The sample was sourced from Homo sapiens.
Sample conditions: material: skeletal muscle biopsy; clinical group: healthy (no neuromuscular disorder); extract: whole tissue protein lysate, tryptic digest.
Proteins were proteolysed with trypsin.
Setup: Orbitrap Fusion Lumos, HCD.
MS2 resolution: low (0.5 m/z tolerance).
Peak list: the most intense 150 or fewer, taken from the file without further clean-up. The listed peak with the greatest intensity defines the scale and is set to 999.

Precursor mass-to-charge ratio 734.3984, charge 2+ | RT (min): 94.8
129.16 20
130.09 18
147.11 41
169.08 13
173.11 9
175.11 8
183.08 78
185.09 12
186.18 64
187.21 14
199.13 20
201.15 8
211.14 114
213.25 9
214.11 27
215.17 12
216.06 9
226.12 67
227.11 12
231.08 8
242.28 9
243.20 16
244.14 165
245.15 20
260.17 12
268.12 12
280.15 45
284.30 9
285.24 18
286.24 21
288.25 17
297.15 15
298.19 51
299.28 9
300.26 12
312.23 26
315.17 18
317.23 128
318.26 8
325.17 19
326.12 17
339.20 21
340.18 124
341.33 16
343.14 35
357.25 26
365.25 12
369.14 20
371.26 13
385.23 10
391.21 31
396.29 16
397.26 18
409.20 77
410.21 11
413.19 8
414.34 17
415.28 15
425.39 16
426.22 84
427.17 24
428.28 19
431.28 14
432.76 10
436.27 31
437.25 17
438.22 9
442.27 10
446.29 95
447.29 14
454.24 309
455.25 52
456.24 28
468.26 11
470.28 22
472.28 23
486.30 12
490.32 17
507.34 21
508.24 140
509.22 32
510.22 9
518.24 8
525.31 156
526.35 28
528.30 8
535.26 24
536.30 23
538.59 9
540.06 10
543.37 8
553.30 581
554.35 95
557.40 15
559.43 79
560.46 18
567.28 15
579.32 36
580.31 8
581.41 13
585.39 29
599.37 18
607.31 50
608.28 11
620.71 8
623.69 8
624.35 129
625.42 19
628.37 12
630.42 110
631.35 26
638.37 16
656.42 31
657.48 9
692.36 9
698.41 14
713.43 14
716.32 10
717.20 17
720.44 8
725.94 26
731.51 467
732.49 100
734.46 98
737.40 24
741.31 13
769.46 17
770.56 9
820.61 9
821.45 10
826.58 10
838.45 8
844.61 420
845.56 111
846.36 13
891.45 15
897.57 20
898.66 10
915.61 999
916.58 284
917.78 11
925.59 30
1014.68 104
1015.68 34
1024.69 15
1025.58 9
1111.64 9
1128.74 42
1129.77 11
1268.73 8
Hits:
* NELVEPRRETPK (long shot, 25%)
* [+27.9949]-LRSAPAYKMQFK (long shot, 5%)
More than one peptide fits the precursor and some of the fragments.
Precursor neutral mass: 1466.782 Da
Assigned peaks (best match): 129.16 = y1-H2O+; 147.11 = y1+; 244.14 = b2+ or y2+; 339.20 = b3-H2O+; 340.18 = b3-NH3+; 357.25 = b3+; 553.30 = b9-H2O++; 585.39 = b5+; 630.42 = y5+; 631.35 = y5+ isotope